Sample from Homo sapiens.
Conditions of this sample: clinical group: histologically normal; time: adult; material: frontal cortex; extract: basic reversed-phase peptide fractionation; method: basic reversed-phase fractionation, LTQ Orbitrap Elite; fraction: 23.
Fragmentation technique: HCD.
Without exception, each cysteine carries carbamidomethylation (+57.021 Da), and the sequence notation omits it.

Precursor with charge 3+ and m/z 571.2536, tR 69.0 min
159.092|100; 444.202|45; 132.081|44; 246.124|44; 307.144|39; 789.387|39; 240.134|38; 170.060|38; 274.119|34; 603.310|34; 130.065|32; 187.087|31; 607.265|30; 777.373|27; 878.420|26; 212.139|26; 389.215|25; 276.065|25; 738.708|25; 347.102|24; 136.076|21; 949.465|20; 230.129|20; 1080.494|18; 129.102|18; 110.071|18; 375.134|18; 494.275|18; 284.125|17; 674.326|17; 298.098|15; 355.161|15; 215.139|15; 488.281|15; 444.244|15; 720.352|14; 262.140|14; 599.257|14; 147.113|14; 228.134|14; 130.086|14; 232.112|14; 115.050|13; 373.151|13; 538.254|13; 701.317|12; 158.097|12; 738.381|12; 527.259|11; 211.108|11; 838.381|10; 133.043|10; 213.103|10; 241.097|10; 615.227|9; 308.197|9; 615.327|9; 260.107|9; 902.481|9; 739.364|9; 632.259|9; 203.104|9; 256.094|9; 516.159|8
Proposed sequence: WADCVMATGLYHCK (99%)
Molecular formula: C74H110N20O21S3
Precursor mass error: +4.3 ppm
Explained intensity: 37%
Backbone bonds with an ion: 10 of 13
Protein: Claudin-11 (CLDN11, O75508)
Protein's organism: Homo sapiens
Measured neutral mass: 1710.739 Da
Order not fixed by the main ion series: W1-D3, C4-V5
Peaks accounted for:
159.092|100 <W immonium>; 444.202|45 <y3+>; 132.081|44 <?>; 246.124|44 <?>; 307.144|39 <y2+>; 789.387|39 <?>; 240.134|38 <?>; 170.060|38 <?>; 274.119|34 <?>; 603.310|34 <?>; 130.065|32 <?>; 187.087|31 <?>; 607.265|30 <y4+>; 777.373|27 <y6+>; 878.420|26 <y7+>; 212.139|26 <?>; 389.215|25 <?>; 276.065|25 <?>; 738.708|25 <?>; 347.102|24 <internal ADC>; 136.076|21 <Y immonium>; 949.465|20 <y8+>; 230.129|20 <a2+>; 1080.494|18 <y9+>; 129.102|18 <y1-H2O+>; 110.071|18 <H immonium>; 375.134|18 <internal DCV>; 494.275|18 <?>; 284.125|17 <?>; 674.326|17 <?>; 298.098|15 <?>; 355.161|15 <?>; 215.139|15 <?>; 488.281|15 <?>; 444.244|15 <?>; 720.352|14 <y5+>; 262.140|14 <?>; 599.257|14 <?>; 147.113|14 <y1+>; 228.134|14 <?>; 130.086|14 <y1-NH3+>; 232.112|14 <?>; 115.050|13 <?>; 373.151|13 <b3+>; 538.254|13 <?>; 701.317|12 <?>; 158.097|12 <?>; 738.381|12 <?>; 527.259|11 <?>; 211.108|11 <?>; 838.381|10 <?>; 133.043|10 <C(cam) immonium>; 213.103|10 <?>; 241.097|10 <?>; 615.227|9 <?>; 308.197|9 <?>; 615.327|9 <?>; 260.107|9 <?>; 902.481|9 <?>; 739.364|9 <?>; 632.259|9 <?>; 203.104|9 <?>; 256.094|9 <?>; 516.159|8 <?>